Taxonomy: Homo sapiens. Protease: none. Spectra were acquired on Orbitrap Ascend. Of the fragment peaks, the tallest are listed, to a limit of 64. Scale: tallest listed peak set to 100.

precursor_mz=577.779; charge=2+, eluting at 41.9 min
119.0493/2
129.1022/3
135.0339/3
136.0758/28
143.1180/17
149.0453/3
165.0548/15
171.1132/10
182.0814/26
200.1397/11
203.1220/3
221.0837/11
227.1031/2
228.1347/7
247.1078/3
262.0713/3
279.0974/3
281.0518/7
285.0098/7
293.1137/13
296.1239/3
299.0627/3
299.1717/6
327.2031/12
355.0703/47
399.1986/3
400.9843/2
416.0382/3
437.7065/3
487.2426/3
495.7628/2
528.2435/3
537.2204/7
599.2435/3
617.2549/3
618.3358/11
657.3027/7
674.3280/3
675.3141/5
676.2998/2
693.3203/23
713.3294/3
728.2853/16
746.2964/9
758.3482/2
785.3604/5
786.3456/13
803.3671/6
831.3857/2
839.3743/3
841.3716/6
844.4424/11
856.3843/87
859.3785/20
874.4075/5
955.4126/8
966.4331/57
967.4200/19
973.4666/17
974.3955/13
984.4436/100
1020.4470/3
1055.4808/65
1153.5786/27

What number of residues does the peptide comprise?
Length: 9 residues.

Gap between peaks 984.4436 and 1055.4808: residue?
The observed gap, 71.0372, agrees with the residue mass of alanine (A), 71.0371.

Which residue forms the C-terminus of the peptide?
Tyrosine, written Y.

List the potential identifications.
VAQYRPEEY
P(correct): 99%

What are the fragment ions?
984.44 [y7] | 856.38 [y6] | 1055.48 [y8] | 966.43 [y7-18] | 136.08 [imm(Y)] | 182.08 [y1] | 693.32 [y5] | 967.42 [y7-17] | 973.47 [b8] | 143.12 [a2] | 293.11 [y2-18] | 618.34 [b5] | 171.11 [b2] | 537.22 [y4] | 299.17 [b3] | 675.31 [y5-18] | 487.24 [b8^2+] | 528.24 [y8^2+] | 676.30 [y5-17] | 227.10 [internal PE]

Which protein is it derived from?
Disks large homolog 3 (DLG3, Q92796), residues 462 to 470; number of other genes with the same peptide: 1.

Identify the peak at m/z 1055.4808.
You are looking at y8 at m/z 1055.4808, which corresponds to the last 8 residues (AQYRPEEY), charge 1+.

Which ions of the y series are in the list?
y1, y4, y5, y6, y7 and y8.